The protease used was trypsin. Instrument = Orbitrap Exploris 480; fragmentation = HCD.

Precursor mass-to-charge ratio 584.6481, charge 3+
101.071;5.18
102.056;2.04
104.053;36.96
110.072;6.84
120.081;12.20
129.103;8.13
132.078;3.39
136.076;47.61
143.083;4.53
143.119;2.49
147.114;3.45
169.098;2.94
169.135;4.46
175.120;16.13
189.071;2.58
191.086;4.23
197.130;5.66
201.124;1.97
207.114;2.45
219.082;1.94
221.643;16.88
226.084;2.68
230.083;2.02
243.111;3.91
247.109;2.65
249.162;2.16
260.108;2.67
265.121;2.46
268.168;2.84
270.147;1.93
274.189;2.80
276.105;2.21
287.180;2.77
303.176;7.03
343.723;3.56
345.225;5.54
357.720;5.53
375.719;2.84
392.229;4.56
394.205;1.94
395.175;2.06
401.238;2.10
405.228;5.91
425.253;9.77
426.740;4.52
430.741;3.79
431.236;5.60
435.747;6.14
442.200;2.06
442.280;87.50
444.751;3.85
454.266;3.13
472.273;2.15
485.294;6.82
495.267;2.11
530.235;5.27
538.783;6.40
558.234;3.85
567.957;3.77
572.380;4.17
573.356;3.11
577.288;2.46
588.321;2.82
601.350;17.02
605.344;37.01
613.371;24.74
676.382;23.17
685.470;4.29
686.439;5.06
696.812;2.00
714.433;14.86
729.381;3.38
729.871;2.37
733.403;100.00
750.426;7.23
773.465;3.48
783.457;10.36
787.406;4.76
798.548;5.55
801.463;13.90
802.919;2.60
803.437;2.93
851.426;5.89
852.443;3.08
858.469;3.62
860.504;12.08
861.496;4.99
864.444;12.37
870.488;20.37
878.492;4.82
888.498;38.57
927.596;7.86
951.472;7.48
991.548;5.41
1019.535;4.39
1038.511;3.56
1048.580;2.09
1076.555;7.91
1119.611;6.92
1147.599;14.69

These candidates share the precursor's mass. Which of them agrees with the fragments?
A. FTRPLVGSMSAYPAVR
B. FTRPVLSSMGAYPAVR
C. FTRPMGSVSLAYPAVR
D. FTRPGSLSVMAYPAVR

B, sequence FTRPVLSSMGAYPAVR. Tally of matched b and y ions: 18 for A, 24 for B, 14 for C and 13 for D.

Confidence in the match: very strong, 99%
Interpreted peaks:
* 175.120 = y1+
* 274.189 = y2+
* 345.225 = y3+
* 442.280 = y4+
* 221.643 = y4++
* 605.344 = y5+
* 303.176 = y5++
* 676.382 = y6+
* 733.403 = y7+
* 864.444 = y8+
* 951.472 = y9+
* 1038.511 = y10+
* 405.228 = b3+
* 601.350 = b5+
* 714.433 = b6+
* 357.720 = b6++
* 801.463 = b7+
* 401.238 = b7++
* 888.498 = b8+
* 444.751 = b8++
* 1019.535 = b9+
* 1076.555 = b10+
* 538.783 = b10++
* 1147.599 = b11+
* 425.253 = y4-NH3+
* 588.321 = y5-NH3+
* 783.457 = b7-H2O+
* 392.229 = b7-H2O++
* 870.488 = b8-H2O+
* 435.747 = b8-H2O++
* 573.356 = a5+
* 686.439 = a6+
* 860.504 = a8+
* 991.548 = a9+
* 1119.611 = a11+
* 169.098 = int PA
* 169.135 = int PV-CO
* 189.071 = int MG
* 191.086 = int SM-CO
* 197.130 = int PV
* 201.124 = int LS
* 219.082 = int SM
* 260.108 = int MGA
* 268.168 = int PAV
* 276.105 = int SMG
* 104.053 = M immonium
* 120.081 = F immonium
* 136.076 = Y immonium